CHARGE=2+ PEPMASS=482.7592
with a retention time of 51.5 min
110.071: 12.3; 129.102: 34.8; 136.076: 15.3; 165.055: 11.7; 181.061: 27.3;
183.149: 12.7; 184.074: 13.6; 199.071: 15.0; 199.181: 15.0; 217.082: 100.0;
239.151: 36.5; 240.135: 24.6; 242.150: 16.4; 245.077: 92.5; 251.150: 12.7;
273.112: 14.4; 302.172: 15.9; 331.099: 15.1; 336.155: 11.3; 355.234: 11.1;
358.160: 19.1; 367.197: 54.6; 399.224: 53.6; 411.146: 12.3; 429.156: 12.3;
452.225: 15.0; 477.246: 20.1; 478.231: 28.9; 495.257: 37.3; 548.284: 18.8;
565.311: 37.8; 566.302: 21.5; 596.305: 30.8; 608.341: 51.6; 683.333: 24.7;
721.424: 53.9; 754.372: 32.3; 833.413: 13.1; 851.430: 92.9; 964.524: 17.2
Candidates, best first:
1) LPASPETHL - 0.99
Modifications: none; Calculated monoisotopic mass: 963.5025 Da; Mass error: +1.3 ppm; Matched intensity: 20%; Cleavages seen: 5 of 8; Measured neutral mass: 963.504 Da; Order taken from the database: P5-H8
Matched peaks:
110.071: 12.3 imm H; 129.102: 34.8 ?; 136.076: 15.3 ?; 165.055: 11.7 ?; 181.061: 27.3 ?;
183.149: 12.7 a2; 184.074: 13.6 ?; 199.071: 15.0 ?; 199.181: 15.0 ?; 217.082: 100.0 ?;
239.151: 36.5 ?; 240.135: 24.6 ?; 242.150: 16.4 ?; 245.077: 92.5 ?; 251.150: 12.7 y2-H2O;
273.112: 14.4 ?; 302.172: 15.9 ?; 331.099: 15.1 ?; 336.155: 11.3 ?; 355.234: 11.1 ?;
358.160: 19.1 ?; 367.197: 54.6 ?; 399.224: 53.6 ?; 411.146: 12.3 ?; 429.156: 12.3 ?;
452.225: 15.0 ?; 477.246: 20.1 ?; 478.231: 28.9 ?; 495.257: 37.3 ?; 548.284: 18.8 ?;
565.311: 37.8 ?; 566.302: 21.5 ?; 596.305: 30.8 y5; 608.341: 51.6 ?; 683.333: 24.7 y6;
721.424: 53.9 ?; 754.372: 32.3 y7; 833.413: 13.1 b8; 851.430: 92.9 y8; 964.524: 17.2 ?
Apparently also in the isolation window: DELLQKGY [z=2] - b2 245.077, b3 358.160, y3 367.197, y4 495.257, y5 608.341, y6 721.424

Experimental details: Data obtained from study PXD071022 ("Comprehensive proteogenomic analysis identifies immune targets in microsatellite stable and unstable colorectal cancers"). The sample originates from Homo sapiens. Recorded for this sample: material: primary tumor tissue (rectum); clinical group: rectum adenocarcinoma; extract: HLA class I peptides (W6/32 immunoprecipitation). No protease was used to prepare these peptides. Note that the instrument was Orbitrap Ascend.